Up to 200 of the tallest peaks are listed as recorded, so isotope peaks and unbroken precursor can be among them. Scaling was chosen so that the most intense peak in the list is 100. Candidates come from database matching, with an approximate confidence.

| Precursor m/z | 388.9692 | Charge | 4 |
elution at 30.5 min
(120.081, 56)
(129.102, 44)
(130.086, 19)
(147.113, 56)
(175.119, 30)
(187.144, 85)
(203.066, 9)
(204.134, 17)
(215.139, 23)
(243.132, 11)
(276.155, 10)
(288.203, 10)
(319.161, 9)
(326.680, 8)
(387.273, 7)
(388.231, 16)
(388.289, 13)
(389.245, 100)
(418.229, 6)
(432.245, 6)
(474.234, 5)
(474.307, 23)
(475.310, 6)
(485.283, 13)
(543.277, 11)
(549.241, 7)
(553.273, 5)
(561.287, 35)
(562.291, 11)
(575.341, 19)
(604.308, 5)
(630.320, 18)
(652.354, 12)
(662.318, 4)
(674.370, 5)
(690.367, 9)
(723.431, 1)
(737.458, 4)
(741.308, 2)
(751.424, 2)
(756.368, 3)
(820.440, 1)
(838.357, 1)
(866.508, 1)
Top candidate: ARHTSVVSSGPSVLR, 0.99
PTMs: none
Formula: C65H113N23O21
Calculated mass: 1551.8481 Da
Explained intensity: 14%
Backbone bonds with an ion: 6 of 14
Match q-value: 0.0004
Source protein: Nuclear receptor corepressor 1 (Ncor1, Q60974)
Organism: Mus musculus
Precursor neutral mass: 1551.848 Da
Residues whose order the peaks leave open: A1-V6, S8-P11
Fragment matches: 175.119 is y1+, 474.307 is y4+, 652.354 is b6+, 288.203 is y2+, 326.680 is b6++, 387.273 is y3+, 475.310 is y4+ 13C, 751.424 is b7+, 723.431 is a7+, 820.440 is b8-H2O+

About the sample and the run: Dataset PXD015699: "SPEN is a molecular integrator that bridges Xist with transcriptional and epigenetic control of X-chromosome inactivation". The sample was taken from Mus musculus. The sample: material: nuclear extract; extract: GFP-trap immunoprecipitate. Digest: trypsin. MS2 spectra: HCD, acquired on Q Exactive HF-X.